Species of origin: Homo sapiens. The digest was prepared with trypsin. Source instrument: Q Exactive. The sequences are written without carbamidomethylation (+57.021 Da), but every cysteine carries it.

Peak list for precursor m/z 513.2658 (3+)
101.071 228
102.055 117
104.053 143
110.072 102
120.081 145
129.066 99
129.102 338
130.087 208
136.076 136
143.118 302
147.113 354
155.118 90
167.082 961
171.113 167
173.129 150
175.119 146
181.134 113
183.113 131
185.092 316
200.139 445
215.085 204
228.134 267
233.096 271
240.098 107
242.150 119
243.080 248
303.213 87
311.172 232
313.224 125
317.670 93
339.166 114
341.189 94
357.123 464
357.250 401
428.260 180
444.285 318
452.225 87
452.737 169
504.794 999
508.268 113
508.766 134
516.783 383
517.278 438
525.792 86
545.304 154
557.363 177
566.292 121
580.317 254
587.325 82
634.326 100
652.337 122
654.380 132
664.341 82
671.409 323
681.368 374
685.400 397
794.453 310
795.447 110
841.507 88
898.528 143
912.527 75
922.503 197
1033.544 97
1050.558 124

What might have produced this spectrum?
EMNIQQLTNYRK
Confidence in the match: high, 99%

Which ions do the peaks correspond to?
imm Q (101.071), a1 (102.055), imm M (104.053), y1-H2O (129.102), y1-NH3 (130.087), imm Y (136.076), y1 (147.113), a2 (233.096), b2-H2O (243.080), y2 (303.213), y5^2 (341.189), b3-H2O (357.123), y8-H2O^2 (516.783), y8-NH3^2 (517.278), y8^2 (525.792), y4 (580.317), y5-NH3 (664.341), y5 (681.368), y6 (794.453), y7 (922.503), y8-NH3 (1033.544), y8 (1050.558)
Probable second peptide in the scan: QGGLNLSPLK, charge 2, m/z 513.80; its peaks: y3 (357.250), y4 (444.285), y5 (557.363), y6 (671.409)